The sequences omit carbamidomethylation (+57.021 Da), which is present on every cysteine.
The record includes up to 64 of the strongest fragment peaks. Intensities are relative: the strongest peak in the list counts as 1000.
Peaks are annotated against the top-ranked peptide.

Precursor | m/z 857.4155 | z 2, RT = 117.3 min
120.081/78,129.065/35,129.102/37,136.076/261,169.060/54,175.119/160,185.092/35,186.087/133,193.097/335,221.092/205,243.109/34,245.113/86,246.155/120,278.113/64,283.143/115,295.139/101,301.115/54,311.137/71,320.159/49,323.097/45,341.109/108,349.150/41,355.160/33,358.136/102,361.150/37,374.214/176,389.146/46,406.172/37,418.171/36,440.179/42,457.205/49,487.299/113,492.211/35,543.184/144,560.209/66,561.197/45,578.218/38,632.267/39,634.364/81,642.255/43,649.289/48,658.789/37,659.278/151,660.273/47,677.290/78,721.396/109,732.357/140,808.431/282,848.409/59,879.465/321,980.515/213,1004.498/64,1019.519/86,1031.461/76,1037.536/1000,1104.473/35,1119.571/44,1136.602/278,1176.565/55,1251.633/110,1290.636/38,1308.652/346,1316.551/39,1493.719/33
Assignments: 175.119 y1 | 246.155 y2 | 374.214 y3 | 487.299 y4 | 634.364 y5 | 721.396 y6 | 808.431 y7 | 879.465 y8 | 980.515 y9 | 1037.536 y10 | 1136.602 y11 | 1251.633 y12 | 1308.652 y13 | 1493.719 y15 | 221.092 b2 | 278.113 b3 | 406.172 b4 | 578.218 b6 | 677.290 b7 | 1019.519 y10-18 | 1119.571 y11-17 | 1290.636 y13-18 | 389.146 b4-17 | 560.209 b6-18 | 561.197 b6-17 | 659.278 b7-18 | 193.097 a2 | 649.289 a7 | 848.409 parent-18(2+) | 186.087 internal GQ | 243.109 internal GQG | 301.115 internal QGD | 349.150 internal YGQ | 358.136 internal GQGD | 120.081 F immonium | 136.076 Y immonium
Peptide call: GYGQGDVGTASSFLQAR
Confidence: 0.99
Could also be: none found
Chemical formula: C73H112N22O26 | Mass error: +2.7 ppm | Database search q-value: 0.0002

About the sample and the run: The specimen is from Phormidium sp. OSCR. Recorded for this sample: material: cell pellet; treatment: 13C-bicarbonate (2% 13C); setting: stirred photobioreactor, 16:8 h light:dark. Proteins were subjected to digestion with trypsin. Instrument = Q Exactive; fragmentation = HCD.